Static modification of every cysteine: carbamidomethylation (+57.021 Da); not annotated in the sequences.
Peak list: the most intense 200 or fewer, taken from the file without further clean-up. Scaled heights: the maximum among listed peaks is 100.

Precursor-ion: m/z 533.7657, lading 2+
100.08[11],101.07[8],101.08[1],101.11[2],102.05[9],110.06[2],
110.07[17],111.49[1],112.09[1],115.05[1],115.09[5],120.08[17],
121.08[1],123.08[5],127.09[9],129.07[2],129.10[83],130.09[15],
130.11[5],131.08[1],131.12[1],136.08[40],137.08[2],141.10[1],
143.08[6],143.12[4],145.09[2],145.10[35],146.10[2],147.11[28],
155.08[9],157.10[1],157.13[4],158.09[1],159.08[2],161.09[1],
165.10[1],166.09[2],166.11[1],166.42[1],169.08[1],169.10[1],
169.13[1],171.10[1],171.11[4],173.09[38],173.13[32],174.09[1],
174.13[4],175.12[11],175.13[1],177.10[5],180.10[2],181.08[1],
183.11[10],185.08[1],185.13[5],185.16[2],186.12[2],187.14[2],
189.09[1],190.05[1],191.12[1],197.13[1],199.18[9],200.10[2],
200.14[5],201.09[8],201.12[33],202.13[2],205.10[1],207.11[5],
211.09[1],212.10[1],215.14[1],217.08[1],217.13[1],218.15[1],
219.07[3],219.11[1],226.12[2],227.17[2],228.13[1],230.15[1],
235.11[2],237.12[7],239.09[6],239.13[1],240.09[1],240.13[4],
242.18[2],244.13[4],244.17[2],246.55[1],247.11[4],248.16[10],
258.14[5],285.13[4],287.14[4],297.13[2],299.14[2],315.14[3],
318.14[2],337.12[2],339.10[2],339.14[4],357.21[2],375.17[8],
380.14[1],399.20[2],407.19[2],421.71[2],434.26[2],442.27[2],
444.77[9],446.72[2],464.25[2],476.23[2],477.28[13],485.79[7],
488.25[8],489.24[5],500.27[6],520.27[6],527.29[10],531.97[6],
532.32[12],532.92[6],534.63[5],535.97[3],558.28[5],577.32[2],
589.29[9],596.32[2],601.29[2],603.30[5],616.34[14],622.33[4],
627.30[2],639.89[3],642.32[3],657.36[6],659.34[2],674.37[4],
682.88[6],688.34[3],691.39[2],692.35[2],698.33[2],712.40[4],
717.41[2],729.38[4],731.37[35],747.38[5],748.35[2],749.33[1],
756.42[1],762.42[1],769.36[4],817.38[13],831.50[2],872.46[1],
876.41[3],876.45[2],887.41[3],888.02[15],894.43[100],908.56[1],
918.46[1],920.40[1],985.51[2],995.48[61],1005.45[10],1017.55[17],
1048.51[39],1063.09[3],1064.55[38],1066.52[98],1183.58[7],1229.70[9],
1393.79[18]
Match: not identified

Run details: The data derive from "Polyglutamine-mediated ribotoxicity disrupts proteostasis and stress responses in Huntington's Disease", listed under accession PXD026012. Species in the dataset: Homo sapiens and Mus musculus. Sample details: method: HCD, Orbitrap MS/MS peak list (MaxQuant). The proteins had been digested by trypsin. Processing: isotope clusters collapsed and converted to charge 1; other peaks left as measured.